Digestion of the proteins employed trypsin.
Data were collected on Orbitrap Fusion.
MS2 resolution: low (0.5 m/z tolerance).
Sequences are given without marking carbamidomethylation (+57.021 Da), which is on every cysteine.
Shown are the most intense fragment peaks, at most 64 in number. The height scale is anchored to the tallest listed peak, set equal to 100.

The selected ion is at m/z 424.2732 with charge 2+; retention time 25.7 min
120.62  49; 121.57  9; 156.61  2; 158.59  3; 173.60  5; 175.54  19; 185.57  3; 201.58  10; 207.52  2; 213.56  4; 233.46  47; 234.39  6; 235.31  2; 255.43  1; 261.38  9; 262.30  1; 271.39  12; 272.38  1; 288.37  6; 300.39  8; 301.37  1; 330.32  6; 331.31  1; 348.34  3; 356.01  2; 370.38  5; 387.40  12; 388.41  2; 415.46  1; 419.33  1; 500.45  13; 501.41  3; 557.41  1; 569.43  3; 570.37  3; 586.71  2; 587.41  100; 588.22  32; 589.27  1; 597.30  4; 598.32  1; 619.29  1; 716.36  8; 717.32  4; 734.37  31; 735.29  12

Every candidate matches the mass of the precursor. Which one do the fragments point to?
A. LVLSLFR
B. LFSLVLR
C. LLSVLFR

B; LFSLVLR. The matched b and y ions number 4 for A, 8 for B and 2 for C.

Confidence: probable, 85%
Competing matches: LFSIVLR [unlikely, 15%]
Peak identities (best match): 175.54: y1, 288.37: y2, 387.40: y3, 500.45: y4, 587.41: y5, 734.37: y6, 261.38: b2, 348.34: b3, 271.39: y2-NH3, 370.38: y3-NH3, 569.43: y5-H2O, 570.37: y5-NH3, 330.32: b3-H2O, 233.46: a2, 388.41: y3+i, 501.41: y4+i, 588.22: y5+i, 735.29: y6+i